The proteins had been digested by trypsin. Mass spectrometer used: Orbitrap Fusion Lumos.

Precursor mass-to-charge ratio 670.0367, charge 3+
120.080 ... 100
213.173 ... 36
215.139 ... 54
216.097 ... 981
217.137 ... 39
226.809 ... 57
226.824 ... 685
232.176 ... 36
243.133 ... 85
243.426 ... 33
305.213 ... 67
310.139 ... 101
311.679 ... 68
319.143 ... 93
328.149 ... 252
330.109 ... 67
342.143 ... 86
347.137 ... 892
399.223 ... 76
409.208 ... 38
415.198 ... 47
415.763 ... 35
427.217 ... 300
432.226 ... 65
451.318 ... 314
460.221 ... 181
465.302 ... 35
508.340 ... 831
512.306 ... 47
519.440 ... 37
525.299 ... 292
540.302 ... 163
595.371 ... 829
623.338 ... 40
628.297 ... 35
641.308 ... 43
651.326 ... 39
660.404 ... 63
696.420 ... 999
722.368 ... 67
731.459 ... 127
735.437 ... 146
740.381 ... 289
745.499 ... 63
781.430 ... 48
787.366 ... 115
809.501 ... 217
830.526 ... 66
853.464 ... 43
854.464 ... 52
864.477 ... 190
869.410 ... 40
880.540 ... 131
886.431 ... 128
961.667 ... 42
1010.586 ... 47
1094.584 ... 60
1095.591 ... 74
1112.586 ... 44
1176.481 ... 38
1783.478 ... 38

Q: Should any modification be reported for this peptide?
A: Yes (a TMTpro tag on K16).

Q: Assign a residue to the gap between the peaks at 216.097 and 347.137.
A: The spacing of 131.040 matches methionine (M), whose residue mass is 131.040.

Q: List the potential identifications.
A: TNMIPTEVLEAITSGK(tmtpro) - very high, 99%

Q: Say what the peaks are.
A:
mz,ion
451.318,y1 +K(tmtpro)
508.340,y2 +G
595.371,y3 +S
696.420,y4 +T
809.501,y5 +I
880.540,y6 +A
216.097,b2 +TN
347.137,b3 +M
460.221,b4 +I
787.366,b7 +PTE
886.431,b8 +V
330.109,b3-NH3
869.410,b8-NH3
319.143,a3
432.226,a4
215.139,int(IT)
243.133,int(LE)
310.139,int(PTE-H2O)
328.149,int(PTE)
427.217,int(PTEV)
540.302,int(PTEVL)
305.213,tag ion

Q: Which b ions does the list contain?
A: b2, b3, b4, b7 and b8.

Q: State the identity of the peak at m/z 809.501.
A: The ion y5 gives the peak at m/z 809.501; it corresponds to the last 5 residues (ITSGK), charge 1+.